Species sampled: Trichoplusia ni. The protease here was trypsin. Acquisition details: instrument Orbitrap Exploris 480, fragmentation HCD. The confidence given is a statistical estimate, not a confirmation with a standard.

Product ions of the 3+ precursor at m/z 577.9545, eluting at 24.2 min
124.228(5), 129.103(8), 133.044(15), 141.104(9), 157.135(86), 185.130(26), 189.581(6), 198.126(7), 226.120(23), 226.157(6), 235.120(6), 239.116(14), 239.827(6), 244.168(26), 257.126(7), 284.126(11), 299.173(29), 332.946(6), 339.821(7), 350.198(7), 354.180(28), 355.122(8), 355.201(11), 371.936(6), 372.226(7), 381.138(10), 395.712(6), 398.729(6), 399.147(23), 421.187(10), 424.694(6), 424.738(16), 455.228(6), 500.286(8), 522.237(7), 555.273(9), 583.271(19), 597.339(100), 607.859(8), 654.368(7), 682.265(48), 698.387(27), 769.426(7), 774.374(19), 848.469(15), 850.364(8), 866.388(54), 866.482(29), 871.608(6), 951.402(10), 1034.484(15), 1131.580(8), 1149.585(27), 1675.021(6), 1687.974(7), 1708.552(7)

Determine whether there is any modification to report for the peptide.
Yes, report carbamidomethylation on C3.

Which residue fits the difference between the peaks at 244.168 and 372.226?
The residue mass of glutamine (Q) is 128.059, which matches the gap of 128.058.

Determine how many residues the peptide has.
Residue count: 16.

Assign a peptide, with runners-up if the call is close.
ALC(cam)THPADPATPQQPK
Reliability: almost certain

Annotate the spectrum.
y1-H2O = 129.10, immonium C(cam) = 133.04, a2 = 157.14, b2 = 185.13, int PQ-CO = 198.13, int PQ = 226.12, y2-H2O = 226.16, int HP = 235.12, int TH = 239.12, y2 = 244.17, int QQ = 257.13, int PAD = 284.13, y5²⁺ = 299.17, int PQQ = 354.18, y3-NH3 = 355.20, y3 = 372.23, int C(cam)TH-H2O = 381.14, int C(cam)TH = 399.15, int HPAD = 421.19, b8-H2O²⁺ = 424.69, y8-H2O²⁺ = 424.74, int TPQQ = 455.23, y4 = 500.29, a5 = 555.27, b5 = 583.27, y5 = 597.34, y6 = 698.39, y7 = 769.43, y14²⁺ = 774.37, y8-H2O = 848.47, b8 = 866.39, y8 = 866.48, b10 = 1034.48, y11-H2O = 1131.58

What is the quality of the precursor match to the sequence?
Taking 577.9543 as the calculated m/z, the error equals +0.4 ppm.

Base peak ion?
Ion: y5. m/z: 597.339. Corresponds to the last 5 residues (PQQPK), charge 1+.